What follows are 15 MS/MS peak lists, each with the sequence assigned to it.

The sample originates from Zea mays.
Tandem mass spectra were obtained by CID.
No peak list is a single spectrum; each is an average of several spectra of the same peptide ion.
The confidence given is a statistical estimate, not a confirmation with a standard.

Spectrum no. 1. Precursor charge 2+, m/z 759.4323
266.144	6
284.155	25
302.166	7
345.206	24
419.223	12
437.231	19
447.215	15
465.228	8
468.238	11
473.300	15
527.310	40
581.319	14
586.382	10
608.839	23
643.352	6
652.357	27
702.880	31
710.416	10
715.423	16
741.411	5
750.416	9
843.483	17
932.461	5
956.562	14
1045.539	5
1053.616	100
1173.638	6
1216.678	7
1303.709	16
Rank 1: ITSYPLQELKPTK - high
PTMs: none
Fragment assignments: y3 (345.21) | y4 (473.30) | y5 (586.38) | y6 (715.42) | y7 (843.48) | y8 (956.56) | y9 (1053.62) | y9²⁺ (527.31) | y10 (1216.68) | y10²⁺ (608.84) | y11 (1303.71) | y11²⁺ (652.36) | y12²⁺ (702.88) | b3 (302.17) | b4 (465.23) | b8 (932.46) | b9 (1045.54) | b10 (1173.64) | y11-H2O²⁺ (643.35) | b3-H2O (284.16) | b4-H2O (447.22) | a4 (437.23) | p-H2O²⁺ (750.42) | int PLQE (468.24) | int PLQEL (581.32)

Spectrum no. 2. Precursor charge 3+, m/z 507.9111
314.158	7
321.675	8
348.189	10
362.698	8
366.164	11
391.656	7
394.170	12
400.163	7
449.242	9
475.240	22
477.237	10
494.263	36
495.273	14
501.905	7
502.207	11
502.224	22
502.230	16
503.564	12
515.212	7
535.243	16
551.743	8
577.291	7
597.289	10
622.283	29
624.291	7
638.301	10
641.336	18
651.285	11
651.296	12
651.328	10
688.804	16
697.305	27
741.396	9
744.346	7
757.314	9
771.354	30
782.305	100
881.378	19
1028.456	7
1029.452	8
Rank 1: KLDHFVC[+57.0215]SDC[+57.0215]LK - high
PTMs: carbamidomethylation on C7 and carbamidomethylation on C10
Fragment assignments: y4 (535.24) | y5 (622.28) | y6 (782.31) | y6²⁺ (391.66) | y7 (881.38) | y8 (1028.46) | y11²⁺ (697.31) | b4 (494.26) | b5 (641.34) | b9²⁺ (551.74) | y11-NH3²⁺ (688.80) | b4-NH3 (477.24) | b5-NH3 (624.29) | p-H2O³⁺ (501.91) | p-NH3³⁺ (502.23) | b4+i (495.27) | y8+i (1029.45)

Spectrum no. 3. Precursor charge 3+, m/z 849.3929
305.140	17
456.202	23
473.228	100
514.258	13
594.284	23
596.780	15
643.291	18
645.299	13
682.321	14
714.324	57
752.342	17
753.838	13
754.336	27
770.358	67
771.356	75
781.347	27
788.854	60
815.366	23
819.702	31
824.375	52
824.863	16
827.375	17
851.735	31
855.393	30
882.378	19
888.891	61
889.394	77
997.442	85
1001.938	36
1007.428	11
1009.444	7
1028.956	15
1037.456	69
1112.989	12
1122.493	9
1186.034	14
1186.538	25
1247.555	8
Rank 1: KNEAAEAGPEPPADAGAAEPEAPAQSA - fairly high
PTMs: none
Fragment assignments: y3 (305.14) | y5 (473.23) | y8 (770.36) | b5 (514.26) | b6 (643.29) | b7 (714.32) | b8 (771.36) | b10 (997.44) | b17²⁺ (788.85) | b18²⁺ (824.38) | b19²⁺ (888.89) | b21²⁺ (1001.94) | b22²⁺ (1037.46) | y5-NH3 (456.20) | y8-H2O (752.34) | y9-NH3 (882.38) | b8-NH3 (754.34) | b18-H2O²⁺ (815.37) | b22-NH3²⁺ (1028.96) | b24-NH3²⁺ (1112.99) | int PEAPAQ (594.28) | b18²⁺+i (824.86) | b19²⁺+i (889.39)

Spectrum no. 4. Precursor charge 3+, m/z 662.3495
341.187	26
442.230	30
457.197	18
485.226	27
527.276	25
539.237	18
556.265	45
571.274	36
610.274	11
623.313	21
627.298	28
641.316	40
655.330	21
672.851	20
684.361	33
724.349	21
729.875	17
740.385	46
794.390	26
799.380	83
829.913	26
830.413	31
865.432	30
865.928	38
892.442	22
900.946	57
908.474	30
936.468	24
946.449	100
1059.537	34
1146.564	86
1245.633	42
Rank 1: LAAAAENVVSIFDIETHGK - high
PTMs: none
Fragment assignments: y3 (341.19) | y4 (442.23) | y5 (571.27) | y6 (684.36) | y7 (799.38) | y8 (946.45) | y9 (1059.54) | y10 (1146.56) | y11 (1245.63) | y11²⁺ (623.31) | y12²⁺ (672.85) | y13²⁺ (729.88) | y14²⁺ (794.39) | y15²⁺ (829.91) | y16²⁺ (865.43) | y17²⁺ (900.95) | y18²⁺ (936.47) | b6 (527.28) | b7 (641.32) | b8 (740.39) | y17-NH3²⁺ (892.44) | b10-H2O (908.47) | y15²⁺+i (830.41) | y16²⁺+i (865.93)

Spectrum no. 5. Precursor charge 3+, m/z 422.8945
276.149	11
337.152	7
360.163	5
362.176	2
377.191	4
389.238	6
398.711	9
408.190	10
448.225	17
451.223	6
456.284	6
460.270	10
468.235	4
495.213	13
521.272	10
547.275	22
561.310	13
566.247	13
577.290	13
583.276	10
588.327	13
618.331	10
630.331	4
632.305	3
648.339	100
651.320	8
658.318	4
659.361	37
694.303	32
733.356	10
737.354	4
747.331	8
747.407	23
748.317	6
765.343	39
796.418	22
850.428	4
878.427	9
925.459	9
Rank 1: LDLEHAQALEK - high
PTMs: none
Fragment assignments: y2 (276.15) | y3 (389.24) | y4 (460.27) | y5 (588.33) | y6 (659.36) | y7 (796.42) | y7²⁺ (398.71) | y8 (925.46) | y10²⁺ (577.29) | b8 (878.43) | a8 (850.43) | int HAQ (337.15) | int HAQA (408.19) | int LEHA (451.22) | int DLEH (495.21)

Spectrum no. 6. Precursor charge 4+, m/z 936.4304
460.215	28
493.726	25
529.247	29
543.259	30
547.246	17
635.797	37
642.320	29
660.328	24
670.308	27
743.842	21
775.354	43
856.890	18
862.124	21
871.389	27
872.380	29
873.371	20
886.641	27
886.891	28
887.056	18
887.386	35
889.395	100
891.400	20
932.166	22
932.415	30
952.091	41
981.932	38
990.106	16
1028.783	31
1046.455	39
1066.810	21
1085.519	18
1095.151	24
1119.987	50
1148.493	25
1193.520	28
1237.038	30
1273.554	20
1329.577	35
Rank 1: ISVC[+57.0215]SIDNPVNASFFESYESAHSMHDLTGSIAEK - fairly high
PTMs: carbamidomethylation on C4
Fragment assignments: y16²⁺ (856.89) | y18²⁺ (981.93) | y19²⁺ (1046.46) | y20²⁺ (1119.99) | y21²⁺ (1193.52) | y22²⁺ (1237.04) | y24²⁺ (1329.58) | y26³⁺ (952.09) | y27³⁺ (990.11) | y31³⁺ (1148.49) | b4 (460.22) | b5 (547.25) | b6 (660.33) | b7 (775.35) | b8 (889.40) | b10 (1085.52) | y12-H2O²⁺ (635.80) | b6-H2O (642.32) | b8-H2O (871.39) | p-NH3⁴⁺ (932.17) | b8-H2O+i (872.38) | b8-H2O+2i (873.37) | p-NH3⁴⁺+i (932.42)

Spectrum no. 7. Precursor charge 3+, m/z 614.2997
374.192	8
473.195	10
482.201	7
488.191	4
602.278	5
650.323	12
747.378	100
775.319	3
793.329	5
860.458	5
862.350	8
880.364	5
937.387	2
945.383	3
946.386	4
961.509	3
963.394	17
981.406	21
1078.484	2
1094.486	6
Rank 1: KMEETSSSTLPSTSDIK - fairly high
PTMs: none
Fragment assignments: y6 (650.32) | y7 (747.38) | y7²⁺ (374.19) | y8 (860.46) | y9 (961.51) | b7 (793.33) | b8 (880.36) | b9 (981.41) | b10 (1094.49) | b7-H2O (775.32) | b8-H2O (862.35) | b9-H2O (963.39) | b9-H2O²⁺ (482.20) | int PSTSD (488.19)

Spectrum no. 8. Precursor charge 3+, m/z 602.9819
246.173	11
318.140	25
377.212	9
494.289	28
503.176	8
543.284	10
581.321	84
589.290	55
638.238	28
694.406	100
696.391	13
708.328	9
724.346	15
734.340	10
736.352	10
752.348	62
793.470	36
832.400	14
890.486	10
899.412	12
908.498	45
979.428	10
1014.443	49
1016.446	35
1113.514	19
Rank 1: KTFPDYFDVLSTFVK - high
PTMs: none
Fragment assignments: y2 (246.17) | y4 (494.29) | y5 (581.32) | y6 (694.41) | y7 (793.47) | y8 (908.50) | b3 (377.21) | b5 (589.29) | b6 (752.35) | b7 (899.41) | b8 (1014.44) | b9 (1113.51) | y8-H2O (890.49) | b6-H2O (734.34) | a6 (724.35) | int PDYFD (638.24)

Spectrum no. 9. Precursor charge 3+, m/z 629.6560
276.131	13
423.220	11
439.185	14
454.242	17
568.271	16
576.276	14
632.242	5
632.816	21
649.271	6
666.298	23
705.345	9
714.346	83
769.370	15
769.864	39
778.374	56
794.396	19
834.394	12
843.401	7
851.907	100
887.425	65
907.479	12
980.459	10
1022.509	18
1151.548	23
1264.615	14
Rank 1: LAFQYLEDLKNEFEK - high
PTMs: none
Fragment assignments: y3 (423.22) | y5 (666.30) | y6 (794.40) | y7 (907.48) | y7²⁺ (454.24) | y8 (1022.51) | y9 (1151.55) | y9²⁺ (576.28) | y10 (1264.62) | y10²⁺ (632.82) | y11²⁺ (714.35) | y12²⁺ (778.37) | y13²⁺ (851.91) | y13³⁺ (568.27) | y14²⁺ (887.43) | b8 (980.46) | y5-NH3 (649.27) | y11-H2O²⁺ (705.35) | y12-H2O²⁺ (769.37) | y12-NH3²⁺ (769.86) | y13-NH3²⁺ (843.40) | int FQ (276.13) | int FQY (439.19)

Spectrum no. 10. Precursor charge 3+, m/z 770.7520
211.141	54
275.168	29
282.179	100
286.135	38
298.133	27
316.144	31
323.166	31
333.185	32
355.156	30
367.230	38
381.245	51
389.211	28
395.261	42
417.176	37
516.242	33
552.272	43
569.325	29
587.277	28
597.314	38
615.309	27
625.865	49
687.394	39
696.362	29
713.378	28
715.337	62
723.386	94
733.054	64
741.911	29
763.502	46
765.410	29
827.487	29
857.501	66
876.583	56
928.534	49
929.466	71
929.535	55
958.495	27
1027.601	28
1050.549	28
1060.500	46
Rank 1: IPAIVSEIKDAIMTLYYNGAK - high
PTMs: none
Fragment assignments: y3 (275.17) | y4 (389.21) | y5 (552.27) | y6 (715.34) | y8 (929.47) | y9 (1060.50) | y17²⁺ (958.50) | y19²⁺ (1050.55) | y20³⁺ (733.05) | b2 (211.14) | b3 (282.18) | b4 (395.26) | b11²⁺ (569.33) | b12²⁺ (625.87) | b14²⁺ (741.91) | int VSE-H2O (298.13) | int VSE (316.14) | int PAIV (381.25) | int PAIVSE (597.31)

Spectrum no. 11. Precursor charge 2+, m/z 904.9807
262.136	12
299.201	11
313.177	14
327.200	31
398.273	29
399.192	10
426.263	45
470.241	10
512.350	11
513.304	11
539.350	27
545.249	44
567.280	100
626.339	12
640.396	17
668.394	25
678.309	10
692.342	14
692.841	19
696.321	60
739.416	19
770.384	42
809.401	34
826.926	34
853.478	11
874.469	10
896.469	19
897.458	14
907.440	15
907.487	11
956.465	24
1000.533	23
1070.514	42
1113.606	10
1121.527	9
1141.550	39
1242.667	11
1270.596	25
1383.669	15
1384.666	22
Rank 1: GVIGVLEANFIEPAHDK - high
PTMs: none
Fragment assignments: y2 (262.14) | y3 (399.19) | y4 (470.24) | y5 (567.28) | y6 (696.32) | y7 (809.40) | y8 (956.47) | y9 (1070.51) | y10 (1141.55) | y11 (1270.60) | y12 (1383.67) | y12²⁺ (692.34) | y14²⁺ (770.38) | y15²⁺ (826.93) | b4 (327.20) | b5 (426.26) | b6 (539.35) | b7 (668.39) | b8 (739.42) | b9 (853.48) | b10 (1000.53) | b11 (1113.61) | b12 (1242.67) | y6-H2O (678.31) | a4 (299.20) | a5 (398.27) | a7 (640.40) | p-NH3²⁺ (896.47) | y12²⁺+i (692.84) | y12+i (1384.67)

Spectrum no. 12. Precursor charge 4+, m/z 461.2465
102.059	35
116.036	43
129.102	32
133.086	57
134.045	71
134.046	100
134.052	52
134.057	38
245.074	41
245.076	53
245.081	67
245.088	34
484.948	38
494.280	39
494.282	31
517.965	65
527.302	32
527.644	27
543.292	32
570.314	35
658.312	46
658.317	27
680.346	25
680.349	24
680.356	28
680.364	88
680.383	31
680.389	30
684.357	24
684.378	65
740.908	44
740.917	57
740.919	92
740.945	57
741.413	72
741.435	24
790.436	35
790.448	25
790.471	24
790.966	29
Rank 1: LDKWDDKKQPLLVED - fairly high
PTMs: none
Fragment assignments: y1 (134.05) | b4 (543.29) | b5 (658.32) | b11²⁺ (684.38) | b12²⁺ (740.91) | b12³⁺ (494.28) | b13²⁺ (790.45) | b13³⁺ (527.30) | b14³⁺ (570.31) | y1-H2O (116.04) | y2-H2O (245.08) | b13³⁺+i (527.64)

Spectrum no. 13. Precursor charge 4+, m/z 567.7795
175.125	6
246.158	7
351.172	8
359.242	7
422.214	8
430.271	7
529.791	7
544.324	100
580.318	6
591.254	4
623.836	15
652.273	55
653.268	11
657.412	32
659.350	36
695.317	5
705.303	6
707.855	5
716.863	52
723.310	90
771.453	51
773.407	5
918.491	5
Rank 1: HAAAADDALDASTATAASSAAPRR - fairly high
PTMs: none
Fragment assignments: y11²⁺ (529.79) | y12²⁺ (580.32) | y13²⁺ (623.84) | y14²⁺ (659.35) | y15²⁺ (716.86) | y16²⁺ (773.41) | b5 (422.21) | b7 (652.27) | b8 (723.31) | y15-H2O²⁺ (707.86) | b8-H2O (705.30) | a8 (695.32) | b7+i (653.27)

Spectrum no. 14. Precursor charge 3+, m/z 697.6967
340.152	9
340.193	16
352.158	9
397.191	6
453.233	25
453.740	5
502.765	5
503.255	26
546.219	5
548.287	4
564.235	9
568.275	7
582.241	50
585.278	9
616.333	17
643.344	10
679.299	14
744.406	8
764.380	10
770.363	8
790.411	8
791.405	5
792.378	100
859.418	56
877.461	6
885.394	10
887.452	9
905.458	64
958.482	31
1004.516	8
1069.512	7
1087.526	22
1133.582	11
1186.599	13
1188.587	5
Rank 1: HDVTEPLLVEVDQIYHLA - high
PTMs: none
Fragment assignments: y3 (340.19) | y4 (503.26) | y5 (616.33) | y6 (744.41) | y7 (859.42) | y8 (958.48) | y9 (1087.53) | y10 (1186.60) | b3 (352.16) | b5 (582.24) | b6 (679.30) | b6²⁺ (340.15) | b7 (792.38) | b8 (905.46) | b8²⁺ (453.23) | b9 (1004.52) | b9²⁺ (502.77) | b10 (1133.58) | y9-H2O (1069.51) | y10-NH3²⁺ (585.28) | b5-H2O (564.24) | b8-H2O (887.45) | a7 (764.38) | a8 (877.46) | b8²⁺+i (453.74)

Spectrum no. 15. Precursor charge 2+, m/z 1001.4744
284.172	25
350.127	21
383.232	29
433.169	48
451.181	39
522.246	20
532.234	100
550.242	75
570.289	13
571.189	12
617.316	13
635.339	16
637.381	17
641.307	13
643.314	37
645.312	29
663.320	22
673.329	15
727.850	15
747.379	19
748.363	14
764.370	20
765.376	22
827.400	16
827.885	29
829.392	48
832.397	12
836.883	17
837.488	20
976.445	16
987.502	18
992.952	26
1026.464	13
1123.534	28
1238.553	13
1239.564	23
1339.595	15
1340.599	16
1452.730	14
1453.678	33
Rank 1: GYETVLTDFFWEMVHK - high
PTMs: none
Fragment assignments: y2 (284.17) | y3 (383.23) | y5 (643.31) | y6 (829.39) | y7 (976.45) | y8 (1123.53) | y9 (1238.55) | y10 (1339.60) | y11 (1452.73) | b3 (350.13) | b4 (451.18) | b5 (550.24) | b6 (663.32) | b7 (764.37) | b9 (1026.46) | b4-H2O (433.17) | b5-H2O (532.23) | b6-H2O (645.31) | a5 (522.25) | a6 (635.34) | p-NH3²⁺ (992.95) | y10+i (1340.60)